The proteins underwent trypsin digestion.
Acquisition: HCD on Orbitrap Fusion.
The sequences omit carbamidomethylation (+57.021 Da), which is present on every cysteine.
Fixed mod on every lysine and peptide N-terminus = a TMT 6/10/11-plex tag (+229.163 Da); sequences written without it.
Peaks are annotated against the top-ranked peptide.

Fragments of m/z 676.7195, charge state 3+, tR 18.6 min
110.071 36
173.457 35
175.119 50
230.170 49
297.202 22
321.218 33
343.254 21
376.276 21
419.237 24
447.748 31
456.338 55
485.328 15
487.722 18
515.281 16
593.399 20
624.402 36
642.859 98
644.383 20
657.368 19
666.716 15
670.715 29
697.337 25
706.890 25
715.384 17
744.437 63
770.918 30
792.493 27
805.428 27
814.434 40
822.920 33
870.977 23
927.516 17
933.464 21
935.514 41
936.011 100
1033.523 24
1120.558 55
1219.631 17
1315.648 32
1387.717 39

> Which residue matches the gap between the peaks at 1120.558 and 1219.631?
Here the gap is 99.073, a match for valine (V) with its residue mass of 99.068.

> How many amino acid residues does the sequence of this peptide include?
A total of 17 residues.

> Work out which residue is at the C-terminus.
The residue is arginine (R).

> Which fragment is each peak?
y1+ +R (175.12), y6+ (744.44), y9+ +SSD (1033.52), y10+ +S (1120.56), y11+ +V (1219.63), y13+ +PA (1387.72), y14+++ +R (515.28), b3+ +AAL (485.33), b4++ +R (321.22), b11++ (642.86), b12++ +Q (706.89), b13++ +Q (770.92), b14++ +S (814.43), b15++ +L (870.98), b16++ +I (927.52), b4-NH3+ (624.40), b6-NH3+ (792.49), b14-H2O++ (805.43), parent-H2O+++ (670.72), whole tag (230.17)

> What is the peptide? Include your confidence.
{"AALRPAVSSSDQQSLIR": "99%"}